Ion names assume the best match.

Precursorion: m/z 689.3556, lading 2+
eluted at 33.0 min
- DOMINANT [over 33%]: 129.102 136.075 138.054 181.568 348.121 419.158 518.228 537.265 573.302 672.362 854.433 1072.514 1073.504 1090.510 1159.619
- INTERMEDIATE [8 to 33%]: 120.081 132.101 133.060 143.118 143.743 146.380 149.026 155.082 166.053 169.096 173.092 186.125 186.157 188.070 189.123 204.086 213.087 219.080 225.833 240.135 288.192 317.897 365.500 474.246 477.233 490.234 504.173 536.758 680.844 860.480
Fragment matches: 132.101: y1; 155.082: b2-CH4SO; 189.123: y2; 219.080: b2; 288.192: y3; 348.121: b3; 419.158: b4; 490.234: a5; 518.228: b5; 536.758: b11-H2O^2; 680.844: precursor-NH3^2; 854.433: b9-CH4SO; 860.480: y9; 1072.514: b11-H2O; 1073.504: b11-NH3; 1090.510: b11; 1159.619: y12
Possible sequences:
#1 AM(ox)EAVKQGSATVGL (very high)
PTMs: oxidation on M2
Molecular formula: C57H100N16O21S
Monoisotopic mass: 1376.6970 Da
Error: -0.2 ppm
Intensity explained: 41%
Cleavages seen: 7 of 13
Species: Homo sapiens
Observed mass: 1376.697 Da
Residues the ladder does not order: A1-M2, K6-T11

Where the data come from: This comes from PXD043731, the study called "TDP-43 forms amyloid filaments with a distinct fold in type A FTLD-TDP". Sample from Homo sapiens. Cleavage enzyme: chymotrypsin. Mass spectrometer: Orbitrap Eclipse. Fragmentation method: HCD.